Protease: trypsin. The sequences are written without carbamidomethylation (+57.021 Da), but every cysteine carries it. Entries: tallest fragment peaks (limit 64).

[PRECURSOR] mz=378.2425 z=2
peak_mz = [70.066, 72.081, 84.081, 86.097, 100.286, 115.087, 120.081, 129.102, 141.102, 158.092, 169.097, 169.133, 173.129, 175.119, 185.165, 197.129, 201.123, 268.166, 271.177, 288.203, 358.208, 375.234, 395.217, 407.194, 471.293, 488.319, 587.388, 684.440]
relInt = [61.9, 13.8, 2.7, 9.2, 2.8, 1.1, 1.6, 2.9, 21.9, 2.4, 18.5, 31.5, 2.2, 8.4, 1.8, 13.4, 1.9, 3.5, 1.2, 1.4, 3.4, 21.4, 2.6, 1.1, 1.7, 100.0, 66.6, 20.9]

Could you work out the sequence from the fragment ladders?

The precursor appears at m/z 378.2425 with charge 2+; its neutral mass is 754.470 Da.

We read the y series from the C-terminus, starting from water plus a proton (19.018):
y1 175.119: +156.101 = R
y2 288.203: +113.084 = L/I
y3 375.234: +87.031 = S
y4 488.319: +113.085 = L/I
y5 587.388: +99.069 = V
y6 684.440: +97.052 = P
How far from the last y ion to MH+? 71.04 = A

Take a proton (1.007) as the start and read the b series from the N-terminus:
b2 169.097: +168.090 = a gap that could be A + P
b3 268.166: +99.069 = V

The peptide in the match is APVLSLR, at 754.470 Da by calculation. Note that the steps do not separate L from I.

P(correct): 99%
Explained peaks:
- 70.066: imm(P)
- 72.081: imm(V)
- 86.097: imm(L/I)
- 141.102: a(2)
- 158.092: y(1)-NH3
- 169.097: b(2)
- 169.133: int. PV-CO
- 173.129: int. LS-CO
- 175.119: y(1)
- 197.129: int. PV
- 201.123: int. LS
- 268.166: b(3)
- 271.177: y(2)-NH3
- 288.203: y(2)
- 358.208: y(3)-NH3
- 375.234: y(3)
- 471.293: y(4)-NH3
- 488.319: y(4)
- 587.388: y(5)
- 684.440: y(6)